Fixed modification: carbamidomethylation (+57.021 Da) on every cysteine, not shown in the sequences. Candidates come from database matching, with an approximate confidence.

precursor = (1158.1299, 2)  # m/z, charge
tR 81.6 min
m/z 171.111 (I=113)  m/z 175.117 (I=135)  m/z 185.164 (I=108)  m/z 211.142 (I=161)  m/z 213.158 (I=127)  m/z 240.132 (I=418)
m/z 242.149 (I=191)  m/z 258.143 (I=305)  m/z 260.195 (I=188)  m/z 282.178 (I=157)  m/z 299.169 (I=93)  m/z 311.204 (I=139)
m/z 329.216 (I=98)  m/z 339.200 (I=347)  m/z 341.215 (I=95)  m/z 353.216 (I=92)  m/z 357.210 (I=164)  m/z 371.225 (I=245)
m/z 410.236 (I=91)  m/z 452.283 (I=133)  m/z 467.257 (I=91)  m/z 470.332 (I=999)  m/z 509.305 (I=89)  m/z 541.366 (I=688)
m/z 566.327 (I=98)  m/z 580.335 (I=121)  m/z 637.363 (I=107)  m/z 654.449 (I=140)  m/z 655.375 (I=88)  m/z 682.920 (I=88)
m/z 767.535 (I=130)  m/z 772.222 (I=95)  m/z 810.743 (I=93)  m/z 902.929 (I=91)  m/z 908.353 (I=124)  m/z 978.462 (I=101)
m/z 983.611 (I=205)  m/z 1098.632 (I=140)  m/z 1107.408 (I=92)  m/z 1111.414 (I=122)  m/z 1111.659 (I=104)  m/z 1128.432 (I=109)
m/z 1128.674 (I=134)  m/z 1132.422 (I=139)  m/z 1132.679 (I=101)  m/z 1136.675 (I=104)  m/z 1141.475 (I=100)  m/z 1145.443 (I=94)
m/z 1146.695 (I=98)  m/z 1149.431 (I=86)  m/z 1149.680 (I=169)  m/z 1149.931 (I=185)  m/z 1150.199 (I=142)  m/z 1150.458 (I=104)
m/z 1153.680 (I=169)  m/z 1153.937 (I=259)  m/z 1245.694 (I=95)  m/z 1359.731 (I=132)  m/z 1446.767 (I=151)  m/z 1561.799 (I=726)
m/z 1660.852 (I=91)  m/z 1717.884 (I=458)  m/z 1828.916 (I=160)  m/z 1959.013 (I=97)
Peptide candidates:
#1 VASVLQGVDSNFDTDLIAPLIK, uncertain, 50%
#2 VASVLQGVDSNFDTDLLAPLIK, uncertain, 50%
Leucine and isoleucine cannot be told apart here.
Observed mass: 2314.245 Da
Ions assigned, assuming the first:
* 171.111 = b2
* 185.164 = int VL-CO
* 211.142 = int PL
* 213.158 = int VL
* 240.132 = b3-H2O
* 242.149 = int LQ
* 258.143 = b3
* 260.195 = y2
* 282.178 = int IAP
* 299.169 = int LQG
* 329.216 = a4
* 339.200 = b4-H2O
* 341.215 = int VLQ
* 357.210 = b4
* 371.225 = int ASVL
* 452.283 = b5-H2O
* 470.332 = y4
* 541.366 = y5
* 580.335 = b6-H2O
* 637.363 = b7-H2O
* 654.449 = y6
* 655.375 = b7
* 767.535 = y7
* 983.611 = y9
* 1098.632 = y10
* 1245.694 = y11
* 1359.731 = y12
* 1446.767 = y13
* 1561.799 = y14
* 1660.852 = y15
* 1717.884 = y16
* 1959.013 = y18

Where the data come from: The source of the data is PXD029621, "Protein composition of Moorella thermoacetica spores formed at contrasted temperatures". Source species: Moorella thermoacetica ATCC 39073. Digestion: trypsin. The mass spectrometer used was Exactive Plus, with HCD as the fragmentation method.